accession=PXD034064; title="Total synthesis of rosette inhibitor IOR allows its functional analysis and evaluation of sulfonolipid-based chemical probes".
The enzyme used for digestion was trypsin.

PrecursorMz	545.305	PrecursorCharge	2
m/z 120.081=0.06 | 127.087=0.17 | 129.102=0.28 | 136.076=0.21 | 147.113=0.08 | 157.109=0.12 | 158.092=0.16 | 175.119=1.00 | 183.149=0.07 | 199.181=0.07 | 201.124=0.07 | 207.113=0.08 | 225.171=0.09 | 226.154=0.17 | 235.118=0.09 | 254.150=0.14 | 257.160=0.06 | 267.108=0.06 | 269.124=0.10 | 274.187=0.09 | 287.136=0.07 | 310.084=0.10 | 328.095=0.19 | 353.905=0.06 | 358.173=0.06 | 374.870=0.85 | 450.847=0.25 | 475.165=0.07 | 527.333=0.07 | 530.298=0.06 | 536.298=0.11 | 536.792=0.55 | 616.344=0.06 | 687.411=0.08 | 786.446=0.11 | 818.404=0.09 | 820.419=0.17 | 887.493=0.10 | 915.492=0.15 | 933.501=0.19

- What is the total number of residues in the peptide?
  10 residues long.

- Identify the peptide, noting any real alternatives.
  RISATSVAER
Probability: 0.99

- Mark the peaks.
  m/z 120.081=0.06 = unassigned | 127.087=0.17 = unassigned | 129.102=0.28 = unassigned | 136.076=0.21 = unassigned | 147.113=0.08 = unassigned | 157.109=0.12 = y1-18 | 158.092=0.16 = y1-17 | 175.119=1.00 = y1 | 183.149=0.07 = unassigned | 199.181=0.07 = unassigned | 201.124=0.07 = int(IS) | 207.113=0.08 = unassigned | 225.171=0.09 = unassigned | 226.154=0.17 = unassigned | 235.118=0.09 = unassigned | 254.150=0.14 = unassigned | 257.160=0.06 = unassigned | 267.108=0.06 = unassigned | 269.124=0.10 = unassigned | 274.187=0.09 = unassigned | 287.136=0.07 = y2-17 | 310.084=0.10 = unassigned | 328.095=0.19 = unassigned | 353.905=0.06 = unassigned | 358.173=0.06 = y3-17 | 374.870=0.85 = unassigned | 450.847=0.25 = unassigned | 475.165=0.07 = unassigned | 527.333=0.07 = unassigned | 530.298=0.06 = unassigned | 536.298=0.11 = precursor-18^2 | 536.792=0.55 = precursor-17^2 | 616.344=0.06 = b6 | 687.411=0.08 = unassigned | 786.446=0.11 = b8 | 818.404=0.09 = unassigned | 820.419=0.17 = y8 | 887.493=0.10 = a9 | 915.492=0.15 = b9 | 933.501=0.19 = y9

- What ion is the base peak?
  The ion y1 gives the peak at m/z 175.119; it corresponds to the last residue (R), charge 1+.

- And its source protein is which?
  RNA helicase (PTSG_08854, F2UKW6, Salpingoeca rosetta), residues 220 to 229.

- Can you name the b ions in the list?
  b6, b8 and b9.